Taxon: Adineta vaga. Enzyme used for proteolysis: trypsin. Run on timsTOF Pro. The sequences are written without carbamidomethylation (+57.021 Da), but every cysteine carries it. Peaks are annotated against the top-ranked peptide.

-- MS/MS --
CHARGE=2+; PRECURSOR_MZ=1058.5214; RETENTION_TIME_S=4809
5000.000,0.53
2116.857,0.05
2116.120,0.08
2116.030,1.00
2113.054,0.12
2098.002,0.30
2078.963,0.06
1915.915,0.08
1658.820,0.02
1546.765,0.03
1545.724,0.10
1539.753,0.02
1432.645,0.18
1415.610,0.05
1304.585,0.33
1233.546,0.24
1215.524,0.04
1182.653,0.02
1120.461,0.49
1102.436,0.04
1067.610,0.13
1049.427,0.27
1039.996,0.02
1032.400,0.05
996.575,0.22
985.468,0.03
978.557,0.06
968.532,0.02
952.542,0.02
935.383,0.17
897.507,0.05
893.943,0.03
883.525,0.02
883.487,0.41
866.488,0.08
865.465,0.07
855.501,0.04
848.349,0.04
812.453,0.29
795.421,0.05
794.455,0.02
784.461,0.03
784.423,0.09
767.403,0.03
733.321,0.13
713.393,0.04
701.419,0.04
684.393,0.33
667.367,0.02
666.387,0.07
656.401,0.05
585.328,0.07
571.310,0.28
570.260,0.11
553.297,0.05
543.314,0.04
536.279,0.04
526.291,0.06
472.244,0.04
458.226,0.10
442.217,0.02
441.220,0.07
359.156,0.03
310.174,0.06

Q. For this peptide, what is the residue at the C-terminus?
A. It is lysine (K).

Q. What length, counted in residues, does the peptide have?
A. 18 residues long.

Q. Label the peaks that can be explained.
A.
  310.174 y2
  441.220 y3
  570.260 y4
  733.321 y5
  848.349 y6
  935.383 y7
  1049.427 y8
  1120.461 y9
  1233.546 y10
  1304.585 y11
  1432.645 y12
  1545.724 y13
  1658.820 y14
  893.943 y15++
  1915.915 y16
  458.226 b4
  571.310 b5
  684.393 b6
  812.453 b7
  883.487 b8
  996.575 b9
  1067.610 b10
  1546.765 b14
  1032.400 y8-NH3
  1415.610 y12-NH3
  553.297 b5-H2O
  666.387 b6-H2O
  667.367 b6-NH3
  795.421 b7-NH3
  978.557 b9-H2O
  543.314 a5
  656.401 a6
  784.461 a7
  855.501 a8
  2116.030 precursor
  359.156 int. TEQ
  472.244 int. TEQL

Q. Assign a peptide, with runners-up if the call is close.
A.
1) VTEQLLQAIANSDYEMYK (near certain, 99%)

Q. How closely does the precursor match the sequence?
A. By calculation the m/z is 1058.5170, which means an error of +4.2 ppm.

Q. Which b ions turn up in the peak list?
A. b4, b5, b6, b7, b8, b9, b10 and b14.

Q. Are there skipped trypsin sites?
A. None present.

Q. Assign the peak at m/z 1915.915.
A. Identity of m/z 1915.915: y16 - the last 16 residues (EQLLQAIANSDYEMYK), charge 1+.